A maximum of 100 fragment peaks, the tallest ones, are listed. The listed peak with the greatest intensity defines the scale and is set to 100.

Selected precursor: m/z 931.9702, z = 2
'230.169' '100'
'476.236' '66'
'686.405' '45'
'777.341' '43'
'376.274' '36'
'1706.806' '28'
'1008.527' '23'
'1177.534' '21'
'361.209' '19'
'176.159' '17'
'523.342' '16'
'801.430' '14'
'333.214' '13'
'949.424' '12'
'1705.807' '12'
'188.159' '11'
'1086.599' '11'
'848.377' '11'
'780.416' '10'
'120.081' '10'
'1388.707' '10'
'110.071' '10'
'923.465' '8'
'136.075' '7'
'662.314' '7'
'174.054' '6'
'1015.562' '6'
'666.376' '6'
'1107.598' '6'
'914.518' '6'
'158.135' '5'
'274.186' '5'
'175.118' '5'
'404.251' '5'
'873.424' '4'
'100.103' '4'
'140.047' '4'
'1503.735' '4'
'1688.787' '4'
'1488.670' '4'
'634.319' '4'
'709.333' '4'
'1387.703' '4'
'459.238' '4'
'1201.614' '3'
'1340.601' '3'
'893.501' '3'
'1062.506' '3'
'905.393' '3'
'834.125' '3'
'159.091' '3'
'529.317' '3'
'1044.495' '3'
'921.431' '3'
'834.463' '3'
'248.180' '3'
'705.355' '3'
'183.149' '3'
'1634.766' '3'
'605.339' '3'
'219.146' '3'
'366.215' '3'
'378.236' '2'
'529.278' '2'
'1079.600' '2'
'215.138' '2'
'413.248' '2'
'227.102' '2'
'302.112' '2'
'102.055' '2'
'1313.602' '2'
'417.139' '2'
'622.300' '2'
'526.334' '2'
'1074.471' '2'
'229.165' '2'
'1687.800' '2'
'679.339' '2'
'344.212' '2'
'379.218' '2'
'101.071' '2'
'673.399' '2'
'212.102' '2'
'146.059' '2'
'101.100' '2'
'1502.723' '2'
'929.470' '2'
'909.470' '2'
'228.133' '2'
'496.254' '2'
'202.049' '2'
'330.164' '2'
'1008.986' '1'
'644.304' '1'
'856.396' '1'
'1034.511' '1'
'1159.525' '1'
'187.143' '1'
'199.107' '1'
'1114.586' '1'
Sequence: (tmt)-MDWDATIDYFK(tmt)
Conf.: secure, 99%
Close rivals: none close
Mods: a TMT 6/10/11-plex tag on the N-terminus and a TMT 6/10/11-plex tag on K11
Bonds covered: 10 of 10
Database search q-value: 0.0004
Species: Nematostella vectensis
Measured neutral mass: 1861.926 Da
Order taken from the database: none
Fragment matches:
- 230.169: whole tag
- 476.236: b2
- 686.405: y3
- 777.341: b4
- 376.274: y1
- 1177.534: b8
- 361.209: b1
- 523.342: y2
- 801.430: y4
- 333.214: a1
- 949.424: b6
- 1086.599: y7
- 848.377: b5
- 120.081: imm. F
- 923.465: parent-NH3(2+)
- 136.075: imm. Y
- 662.314: b3
- 1015.562: y6
- 914.518: y5
- 634.319: a3
- 1387.703: y9
- 1201.614: y8
- 1340.601: b9
- 1062.506: b7
- 159.091: imm. W
- 1044.495: b7-H2O
- 921.431: a6
- 215.138: int. TI
- 302.112: int. DW
- 417.139: int. DWD
- 1502.723: y10
- 330.164: int. TID
- 644.304: b3-H2O
- 1034.511: a7
- 1159.525: b8-H2O
- 187.143: int. TI-CO

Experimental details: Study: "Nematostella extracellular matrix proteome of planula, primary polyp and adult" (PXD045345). Origin (species): Nematostella vectensis. Conditions of this sample: material: decellularized mesoglea (extracellular matrix). Protein digestion was performed with trypsin. Recorded on Q Exactive.